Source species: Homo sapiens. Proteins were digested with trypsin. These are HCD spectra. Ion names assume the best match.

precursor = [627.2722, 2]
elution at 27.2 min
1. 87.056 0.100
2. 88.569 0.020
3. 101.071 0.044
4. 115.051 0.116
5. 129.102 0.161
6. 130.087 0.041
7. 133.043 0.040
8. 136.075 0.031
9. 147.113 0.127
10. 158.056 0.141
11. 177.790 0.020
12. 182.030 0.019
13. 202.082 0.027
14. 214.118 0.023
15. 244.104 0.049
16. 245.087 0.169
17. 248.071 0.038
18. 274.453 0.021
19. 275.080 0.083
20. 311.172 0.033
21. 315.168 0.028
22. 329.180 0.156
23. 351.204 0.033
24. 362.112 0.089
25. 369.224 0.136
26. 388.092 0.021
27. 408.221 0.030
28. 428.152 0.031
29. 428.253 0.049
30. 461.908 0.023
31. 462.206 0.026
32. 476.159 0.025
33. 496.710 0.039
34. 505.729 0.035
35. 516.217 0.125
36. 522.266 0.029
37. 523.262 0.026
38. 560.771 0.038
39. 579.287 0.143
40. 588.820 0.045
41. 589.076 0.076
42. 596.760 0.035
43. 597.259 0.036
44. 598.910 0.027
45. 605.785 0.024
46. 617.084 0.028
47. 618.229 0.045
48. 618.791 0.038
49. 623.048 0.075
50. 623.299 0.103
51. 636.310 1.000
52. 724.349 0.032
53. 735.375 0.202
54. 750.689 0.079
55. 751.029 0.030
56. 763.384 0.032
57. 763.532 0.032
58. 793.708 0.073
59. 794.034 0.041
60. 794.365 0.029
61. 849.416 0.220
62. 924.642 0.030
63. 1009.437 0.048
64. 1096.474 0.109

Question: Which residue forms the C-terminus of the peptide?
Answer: The residue is lysine (K).

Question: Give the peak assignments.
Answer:
y1 +K: 147.113
y3 +GF: 351.204
y4 +G: 408.221
y6 +GG: 522.266
y7 +G: 579.287
y8 +G: 636.310
y9 +V: 735.375
y10 +N: 849.416
y11 +C[+57.0215]: 1009.437
y12 +S: 1096.474
b1 +[+43.0058]-N: 158.056
b2 +S: 245.087
b5 +C[+57.0215]NV: 618.229
y1-H2O: 129.102
y1-NH3: 130.087
y11-NH3++: 496.710
b3-NH3: 388.092
GG internal: 115.051
NV internal: 214.118
SC[+57.0215] internal: 248.071
C[+57.0215]N internal: 275.080
SC[+57.0215]N internal: 362.112
imm N: 87.056
imm C(cam): 133.043

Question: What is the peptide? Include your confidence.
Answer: [+43.0058]-NSC[+57.0215]NVGGGGGGFK, probability 0.99

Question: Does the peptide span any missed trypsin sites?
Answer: None.

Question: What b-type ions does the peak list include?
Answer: b1, b2 and b5.